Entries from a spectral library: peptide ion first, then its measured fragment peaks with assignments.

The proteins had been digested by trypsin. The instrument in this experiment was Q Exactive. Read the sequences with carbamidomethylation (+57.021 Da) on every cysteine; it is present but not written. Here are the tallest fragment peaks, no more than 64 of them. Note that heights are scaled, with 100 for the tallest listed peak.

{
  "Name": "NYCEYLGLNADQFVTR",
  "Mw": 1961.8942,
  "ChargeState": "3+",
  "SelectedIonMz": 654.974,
  "m_z": [136.075,143.118,158.093,175.119,183.113,187.144,199.181,215.139,227.176,228.135,250.119,255.145,272.172,276.167,290.081,371.241,375.236,438.144,453.145,500.283,516.314,522.304,568.238,629.401,633.336,643.426,650.364,710.421,730.247,742.493,754.306,765.390,789.389,836.429,843.544,846.415,856.527,883.329,902.472,933.447,950.472,961.438,971.549,972.585,984.492,1065.539,1085.668,1103.551,1120.579,1139.449,1216.712,1254.547,1308.655,1367.556,1422.646,1509.681,1519.804,1556.622,1620.698,1638.723,1720.764,1730.906,1737.794,1849.876],
  "h": [7.8,3.9,3.4,8.6,3.5,15.8,19.7,3.0,9.8,12.5,7.8,3.8,4.8,5.4,5.8,6.9,6.6,3.0,8.0,5.6,5.2,13.6,4.1,4.4,7.4,7.1,24.7,11.2,3.7,5.9,5.3,23.3,10.0,15.1,11.1,4.1,3.7,5.0,5.9,7.0,26.1,3.4,3.3,16.4,8.2,7.7,11.3,4.0,5.5,4.1,4.0,3.7,4.1,6.6,9.2,39.8,3.5,4.5,10.0,31.1,4.8,4.4,100.0,11.2],
  "assignment": ["immonium Y","","y1-NH3+","y1+","","","","","","","a2+","","","y2+","","","y3+","b3+","internal YCE","","","y4+","","","y5-NH3+","","y5+","","b5+","","","y6+","","y7+","","","","b7-NH3+","","y8-NH3+","y8+","","","","","","","y10-NH3+","y10+","","","","","","","","","","","","","","",""]
}
Match probability: 0.99

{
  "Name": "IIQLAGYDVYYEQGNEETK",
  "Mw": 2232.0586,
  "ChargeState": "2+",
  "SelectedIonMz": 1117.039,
  "m_z": [185.129,197.129,199.181,199.955,214.155,227.176,242.150,248.161,270.145,292.130,296.161,298.213,313.187,327.240,336.119,353.182,355.234,359.193,370.208,378.166,381.250,383.229,405.214,407.156,409.245,421.173,426.272,468.320,473.276,483.294,488.245,494.335,506.246,516.246,539.358,558.217,596.378,620.291,630.289,631.276,677.311,787.357,788.345,805.370,916.403,934.413,1080.448,1097.476,1136.595,1243.511,1260.539,1265.639,1359.605,1361.602,1364.708,1474.634,1549.783,1637.685,1677.702,1678.683,1694.720,1749.728,1765.760,1878.826],
  "h": [4.3,7.4,30.2,8.9,15.0,25.2,38.8,12.0,3.8,3.7,8.2,6.6,20.7,3.6,6.6,8.4,100.0,7.7,3.9,5.2,8.1,3.3,4.6,7.8,3.2,4.8,19.7,17.7,3.6,4.8,3.1,4.0,6.1,5.6,5.6,4.5,3.0,10.6,4.0,6.0,52.0,7.9,34.0,27.6,7.5,35.6,3.4,69.1,3.8,8.0,89.9,5.3,32.3,5.9,5.4,46.1,5.8,22.1,4.0,6.6,76.8,3.0,63.6,17.1],
  "assignment": ["internal LA","","a2+","","internal IQ-CO","b2+","internal IQ","y2+","","internal AGY","","","internal QLA","a3+","internal GYD","","b3+","y3-H2O+","internal QLAG","internal YDV","","","internal LAGY","internal AGYD","","internal YEQ","internal IQLA","b4+","","","","","y4+","","b5+","","b6+","y5+","","","y6+","y7-H2O+","y7-NH3+","y7+","y8-H2O+","y8+","y9-NH3+","y9+","b10+","y10-NH3+","y10+","","y11+","","","y12+","","y13+","y14-NH3+","","y14+","","y15+","y16+"]
}
Match probability: 0.99

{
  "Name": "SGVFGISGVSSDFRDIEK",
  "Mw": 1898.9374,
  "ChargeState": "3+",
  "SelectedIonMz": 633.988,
  "m_z": [103.055,111.967,117.066,120.081,129.102,130.087,136.076,143.118,145.061,147.113,157.097,159.113,171.113,175.119,177.102,187.108,199.108,201.124,203.102,205.098,216.135,219.149,240.134,244.130,247.143,258.145,276.156,297.156,301.151,304.165,312.192,313.152,315.165,349.149,386.241,389.240,420.223,448.217,533.303,598.810,660.366,661.324,679.343,708.293,807.437,828.910,863.380,922.455,950.419,968.434,1009.490,1078.521,1096.528,1121.511,1124.519,1193.542,1195.588,1211.542,1252.619,1321.624,1339.659,1452.737,1509.748,1912.577],
  "h": [3.8,2.9,8.6,80.4,29.4,13.4,10.6,29.2,21.0,18.3,5.3,3.8,14.4,2.6,4.5,2.7,18.1,7.6,5.7,12.9,7.4,5.7,7.5,43.1,3.4,21.2,5.9,8.2,5.6,5.4,4.1,2.6,6.7,3.0,5.0,6.7,7.3,2.6,4.9,2.6,5.5,7.8,10.6,3.9,36.2,5.0,3.5,8.7,13.4,11.8,20.1,11.5,100.0,3.4,3.0,5.8,7.4,4.1,30.6,3.2,73.7,5.4,24.1,3.1],
  "assignment": ["","","a2+","immonium F","y1-H2O+","y1-NH3+","","internal GI-CO","b2+","y1+","internal GV","internal VS-CO","internal GI","","internal FG-CO","internal VS","","internal IS","","internal FG","a3+","internal VF-CO","","b3+","internal VF","y2-H2O+","y2+","","","internal GVF","","","internal GISG","","","y3+","a5+","b5+","","","y5+","y12-H2O++","","","y6+","y15++","","y7+","","","y8+","y9-H2O+","y9+","","","","y10+","","y11+","y12-H2O+","y12+","y13+","y14+",""]
}
Match probability: 0.99

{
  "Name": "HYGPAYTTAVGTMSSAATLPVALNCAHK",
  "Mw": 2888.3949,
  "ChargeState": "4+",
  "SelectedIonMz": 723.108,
  "m_z": [104.053,110.072,111.979,120.081,129.102,130.087,136.076,147.113,159.077,167.081,169.097,169.133,173.093,185.092,185.129,197.129,228.134,233.129,233.166,261.127,266.161,268.165,273.135,284.171,299.134,301.130,332.164,400.181,426.229,498.244,505.263,515.238,526.241,592.273,629.287,661.312,689.309,690.300,742.362,772.342,780.336,813.409,847.375,855.383,855.527,863.418,873.385,882.434,891.401,912.471,944.420,962.435,991.494,1009.527,1011.515,1061.484,1062.520,1122.599,1123.593,1223.659,1294.684,2482.570,2578.478,2888.354],
  "h": [8.3,18.2,2.7,8.5,5.5,2.7,38.5,3.7,3.9,5.2,3.1,12.6,3.7,7.3,3.0,7.5,2.2,2.6,2.4,3.1,2.7,3.5,6.0,6.8,2.6,11.3,22.0,3.8,2.9,2.9,8.9,4.2,34.7,2.3,14.5,2.9,18.3,8.4,8.1,26.2,2.4,20.9,2.5,45.4,3.8,3.8,23.6,2.5,3.3,4.4,15.7,20.2,7.0,100.0,16.5,2.8,4.2,4.5,5.4,5.5,4.9,4.4,3.7,4.1],
  "assignment": ["immonium M","immonium H","","","y1-H2O+","y1-NH3+","immonium Y","y1+","internal GT","","internal PA","internal PV-CO","internal TA","","internal AL","internal PV","internal LN","","","","y2-H2O+","internal PVA","a2+","y2+","","b2+","","","","a5+","y9++","y4+","b5+","","y5+","a6+","b6+","","y6+","b7-H2O+","","y7+","","","","","b8-H2O+","","b8+","y8+","b9-H2O+","b9+","y20-NH3++","y9+","","","","y10+","","y11+","y12+","","",""]
}
Match probability: 0.99

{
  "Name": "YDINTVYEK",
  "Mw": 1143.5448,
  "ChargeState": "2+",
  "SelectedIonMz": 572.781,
  "m_z": [102.056,119.050,120.081,129.103,130.086,131.118,133.043,136.076,147.045,147.113,157.134,173.128,183.114,185.055,186.124,187.071,198.088,201.123,207.113,216.098,228.134,229.118,233.093,235.145,251.103,258.145,263.139,265.118,274.120,276.066,276.155,279.097,293.113,297.156,298.139,311.171,315.166,329.182,332.229,343.161,389.149,392.180,410.242,426.198,439.218,444.210,478.230,525.262,538.286,607.280,639.332,753.381,779.371,866.466,913.241,965.426,966.449,981.471,1066.483,1068.474,1113.328,1184.215,1189.960],
  "h": [1.2,7.2,11.4,10.7,7.3,4.5,2.1,100.0,1.2,12.2,1.4,2.1,1.8,1.0,2.6,1.1,4.5,12.2,5.2,6.9,4.0,5.4,13.5,1.3,13.0,7.2,1.3,2.2,1.0,8.4,5.4,14.4,3.8,3.7,3.4,4.1,4.0,3.5,2.1,1.2,7.8,1.2,1.6,5.4,21.1,2.6,1.4,2.4,4.5,1.8,4.4,10.0,2.4,5.4,1.0,1.9,1.2,6.1,1.9,1.1,1.1,1.3,1.1],
  "assignment": ["immonium E","","","y1-H2O+","y1-NH3+","","","immonium Y","","y1+","","internal TV-CO","internal TV-H2O","","","","internal NT-H2O","internal TV","","internal NT","internal IN","internal DI","","internal VY-CO","a2+","y2-H2O+","internal VY","internal YE-CO","","","y2+","b2+","internal YE","internal NTV-H2O","","y5-H2O++","internal NTV","internal INT","","internal DIN","","b3+","","","y3+","internal DINT","internal NTVY","","y4+","b5+","y5+","y6+","","y7+","","","","y8+","","","","",""]
}
Match probability: 0.99

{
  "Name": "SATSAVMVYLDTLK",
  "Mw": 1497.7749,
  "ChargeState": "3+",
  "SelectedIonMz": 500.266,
  "m_z": [104.053,110.072,120.081,129.102,130.086,136.076,144.592,147.113,150.759,151.356,151.371,152.486,158.101,159.077,171.077,173.129,175.120,187.072,202.486,203.121,229.118,242.115,249.160,260.198,261.155,265.637,283.144,311.138,323.293,330.167,335.242,357.516,361.244,382.174,392.650,392.738,392.780,392.807,392.833,396.869,396.898,398.768,400.182,469.716,476.274,481.244,588.376,589.357,618.298,633.708,642.206,752.418,814.536,851.489,902.774,939.901,1499.750],
  "h": [32.7,11.5,39.0,40.6,15.3,100.0,5.9,15.9,7.2,6.5,11.9,7.3,7.1,11.0,9.1,8.7,9.8,7.5,6.7,10.3,11.4,14.3,10.2,9.0,21.9,7.0,7.3,11.9,12.9,12.7,7.8,9.1,12.2,21.9,8.7,27.2,32.8,28.0,14.1,11.8,9.4,9.5,12.2,10.6,17.7,10.5,15.1,46.7,12.7,14.3,12.4,88.2,13.6,14.0,14.0,15.2,19.0],
  "assignment": ["immonium M","","","y1-H2O+","y1-NH3+","immonium Y","","y1+","","","","","","b2+","","","","","","","","b3-H2O+","","y2+","","","","","","internal LDT","","","y3+","","","","","","","","","","b5-H2O+","","y4+","","","y5+","","","","y6+","","y7+","","",""]
}
Match probability: 0.99